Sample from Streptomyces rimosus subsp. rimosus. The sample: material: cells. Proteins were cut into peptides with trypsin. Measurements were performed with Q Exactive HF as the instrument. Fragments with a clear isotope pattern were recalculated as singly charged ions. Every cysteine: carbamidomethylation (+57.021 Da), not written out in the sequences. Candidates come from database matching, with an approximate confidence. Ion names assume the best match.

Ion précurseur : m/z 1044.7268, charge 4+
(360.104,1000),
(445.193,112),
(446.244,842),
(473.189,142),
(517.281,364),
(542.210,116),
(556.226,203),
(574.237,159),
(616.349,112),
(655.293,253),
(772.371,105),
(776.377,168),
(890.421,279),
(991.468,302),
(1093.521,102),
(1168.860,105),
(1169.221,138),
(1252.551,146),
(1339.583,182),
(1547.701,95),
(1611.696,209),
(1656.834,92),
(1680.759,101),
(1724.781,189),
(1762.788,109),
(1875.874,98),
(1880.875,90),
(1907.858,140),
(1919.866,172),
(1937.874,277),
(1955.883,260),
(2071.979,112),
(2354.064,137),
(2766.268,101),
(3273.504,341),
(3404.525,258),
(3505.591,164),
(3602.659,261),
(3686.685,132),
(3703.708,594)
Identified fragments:
360.104: b3
446.244: y4
3703.708: y34
517.281: y5
3273.504: y30
991.468: y9
890.421: y8
3602.659: y33
3404.525: y31
655.293: b6-H2O
1611.696: y15
556.226: b5-H2O
1724.781: y16
1339.583: y12
776.377: y7
574.237: b5
1252.551: y11
473.189: b4
2354.064: y22
3686.685: y34-NH3
616.349: y6
445.193: a4
772.371: b7
2766.268: b25
Best candidate: DEDITVVMGVNQDKYDAANHHVISNASCTTNCVAPMAK
Chance of being right: 0.90
Share of listed intensity explained: 75%
Backbone bonds with an ion: 17 of 37
From protein: Glyceraldehyde-3-phosphate dehydrogenase 2 (gap2, A0ABY3Z951)
Protein positions: 126-163
Protein's organism: Streptomyces rimosus